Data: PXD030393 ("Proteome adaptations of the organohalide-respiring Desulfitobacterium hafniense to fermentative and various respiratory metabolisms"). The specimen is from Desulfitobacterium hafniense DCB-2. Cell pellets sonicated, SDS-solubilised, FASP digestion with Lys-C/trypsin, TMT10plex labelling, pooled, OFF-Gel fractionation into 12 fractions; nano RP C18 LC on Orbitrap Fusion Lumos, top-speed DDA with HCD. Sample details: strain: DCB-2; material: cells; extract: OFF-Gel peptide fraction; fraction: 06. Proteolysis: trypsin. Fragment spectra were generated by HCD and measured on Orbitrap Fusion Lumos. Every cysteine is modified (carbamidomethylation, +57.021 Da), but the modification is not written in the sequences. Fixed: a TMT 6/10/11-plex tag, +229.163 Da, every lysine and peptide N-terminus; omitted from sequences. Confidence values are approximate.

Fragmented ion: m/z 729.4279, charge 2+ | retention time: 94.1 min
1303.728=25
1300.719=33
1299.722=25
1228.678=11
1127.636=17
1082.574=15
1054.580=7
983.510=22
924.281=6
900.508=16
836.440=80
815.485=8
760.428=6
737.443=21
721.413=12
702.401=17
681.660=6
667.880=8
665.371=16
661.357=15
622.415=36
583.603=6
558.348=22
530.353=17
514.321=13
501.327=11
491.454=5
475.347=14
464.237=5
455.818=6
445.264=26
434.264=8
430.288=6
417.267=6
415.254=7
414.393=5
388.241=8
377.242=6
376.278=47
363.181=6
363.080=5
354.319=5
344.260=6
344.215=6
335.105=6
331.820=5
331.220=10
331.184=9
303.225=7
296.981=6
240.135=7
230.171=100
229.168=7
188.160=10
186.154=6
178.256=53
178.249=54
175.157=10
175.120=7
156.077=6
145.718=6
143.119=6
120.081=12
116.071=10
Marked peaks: y1 (376.278), y2 (475.347), y3 (622.415), y4 (737.443), y5 (900.508), y8 (1127.636), b1 (331.220), b2 (388.241), b3 (445.264), b4 (558.348), b5 (721.413), b6 (836.440), b7 (983.510), b8 (1082.574), a1 (303.225), a3 (417.267), a4 (530.353), a8 (1054.580), immonium F (120.081), intact tag (230.171)
Peptide call: TGGIYDFVK
ID confidence: secure
Theoretical neutral mass: 1456.8332 Da | Bonds covered: 8 of 8 | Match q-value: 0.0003 | Protein: DNA gyrase subunit B (gyrB, B8FXX0) | Position in protein: 230-238 | Observed mass: 1456.841 Da